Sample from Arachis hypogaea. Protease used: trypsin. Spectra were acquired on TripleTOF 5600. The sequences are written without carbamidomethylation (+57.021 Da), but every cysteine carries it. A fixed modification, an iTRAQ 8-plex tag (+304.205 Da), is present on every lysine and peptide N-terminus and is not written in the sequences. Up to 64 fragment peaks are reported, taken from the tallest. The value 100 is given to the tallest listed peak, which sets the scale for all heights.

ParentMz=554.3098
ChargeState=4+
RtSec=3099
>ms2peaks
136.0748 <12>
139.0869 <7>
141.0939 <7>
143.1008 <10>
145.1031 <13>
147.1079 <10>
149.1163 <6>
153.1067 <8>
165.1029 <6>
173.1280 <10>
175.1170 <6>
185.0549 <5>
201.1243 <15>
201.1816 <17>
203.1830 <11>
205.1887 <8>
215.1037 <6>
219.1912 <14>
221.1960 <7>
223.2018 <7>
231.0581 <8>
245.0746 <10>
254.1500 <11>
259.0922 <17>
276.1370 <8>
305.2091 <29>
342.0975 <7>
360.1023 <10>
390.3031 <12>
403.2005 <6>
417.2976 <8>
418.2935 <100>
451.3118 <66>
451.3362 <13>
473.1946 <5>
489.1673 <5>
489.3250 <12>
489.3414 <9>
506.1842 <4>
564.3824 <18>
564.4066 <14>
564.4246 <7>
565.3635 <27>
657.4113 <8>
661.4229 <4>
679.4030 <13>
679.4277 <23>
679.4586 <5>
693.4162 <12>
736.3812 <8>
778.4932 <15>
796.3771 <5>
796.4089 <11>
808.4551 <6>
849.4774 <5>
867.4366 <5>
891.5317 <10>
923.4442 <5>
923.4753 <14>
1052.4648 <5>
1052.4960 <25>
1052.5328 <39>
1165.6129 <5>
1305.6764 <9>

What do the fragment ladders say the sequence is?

Precursor at m/z 554.3098 and 4+, hence neutral mass 2213.210 Da.

y fragments, read from the C-terminus, starting with one water and one proton (19.018):
y1 451.3118: +432.2940 = K(+304.21)
y2 564.4066: +113.0948 = L/I
y3 679.4277: +115.0211 = D
y4 778.4932: +99.0655 = V
MH+ exceeds the last y ion by 1435.72, corresponding to unidentified residues

Beginning at a proton (1.007), read the b ions from the N-terminus:
b1 418.2935: +417.2862 = L/I with the terminal +304.21
b2 565.3635: +147.0700 = F
b3 693.4162: +128.0527 = Q
b4 808.4551: +115.0389 = D
b5 923.4753: +115.0202 = D
b6 1052.5328: +129.0575 = E
b7 1165.6129: +113.0801 = L/I

Given the precursor mass, the b ion at 1165.6129 and the y ion at 778.4932 break bonds that are 271.12 apart: a gap that could be D + R

Combined: LFQDDEL(271.12 Da)VDLK. These steps give only the mass of each gap. L = Leu or Ile.

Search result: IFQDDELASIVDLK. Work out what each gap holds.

The gap of 271.12 is ASI, calculated 271.153.
Peptide mass: 2213.240 Da (calculated).

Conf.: 99%
Annotation:
418.2935: b1
451.3118: y1
1052.5328: b6
305.2091: tag ion
565.3635: b2
679.4277: y3
778.4932: y4
201.1243: int(SI)
564.4066: y2
923.4753: b5
693.4162: b3
390.3031: a1
245.0746: int(DE)
360.1023: int(DDE)
173.1280: int(SI-CO)
1305.6764: b9-H2O
808.4551: b4
215.1037: int(VD)
1165.6129: b7
506.1842: int(FQDD)
661.4229: y3-H2O